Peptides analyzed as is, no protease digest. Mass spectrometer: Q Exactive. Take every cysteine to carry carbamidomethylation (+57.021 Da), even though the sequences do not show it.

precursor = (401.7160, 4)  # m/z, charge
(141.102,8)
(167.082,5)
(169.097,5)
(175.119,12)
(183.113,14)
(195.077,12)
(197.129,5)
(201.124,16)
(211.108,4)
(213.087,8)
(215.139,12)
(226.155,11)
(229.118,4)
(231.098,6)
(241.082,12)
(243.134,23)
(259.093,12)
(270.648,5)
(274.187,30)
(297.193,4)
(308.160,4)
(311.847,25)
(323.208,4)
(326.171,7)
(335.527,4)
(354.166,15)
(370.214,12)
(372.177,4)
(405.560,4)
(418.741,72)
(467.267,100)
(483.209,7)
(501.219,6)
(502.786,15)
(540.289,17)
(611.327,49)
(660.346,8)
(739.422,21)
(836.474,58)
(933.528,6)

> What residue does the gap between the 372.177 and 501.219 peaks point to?
The gap is 129.042, which matches glutamate (E), residue mass 129.043.

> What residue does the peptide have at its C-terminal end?
R (arginine).

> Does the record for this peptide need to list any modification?
No, there is none to report.

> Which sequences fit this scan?
EEIEVAPPKAHEVR - 99%

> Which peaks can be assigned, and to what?
y1 = 175.119 | y2 = 274.187 | y4 = 540.289 | y4^2 = 270.648 | y5 = 611.327 | y6 = 739.422 | y6^2 = 370.214 | y7 = 836.474 | y7^2 = 418.741 | y8 = 933.528 | y8^2 = 467.267 | y8^3 = 311.847 | y9^2 = 502.786 | y9^3 = 335.527 | b2 = 259.093 | b3 = 372.177 | b4 = 501.219 | b2-18 = 241.082 | b3-18 = 354.166 | b4-18 = 483.209 | a2 = 231.098 | internal-AP-28 = 141.102 | internal-AP = 169.097 | internal-EV-28 = 201.124 | internal-EV-18 = 211.108 | internal-EI-28 = 215.139 | internal-PK = 226.155 | internal-EV = 229.118 | internal-EI = 243.134 | internal-PKA = 297.193 | internal-PPK = 323.208 | internal-PPKAHE = 660.346

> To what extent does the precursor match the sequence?
Error -1.0 ppm vs. calculated m/z 401.7164.

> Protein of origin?
Alcohol dehydrogenase class-3 (Adh5, P28474, Mus musculus), residues 23 to 36.

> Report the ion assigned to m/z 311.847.
Ion y8^3 is the peak at m/z 311.847: the last 8 residues (PPKAHEVR), charge 3+.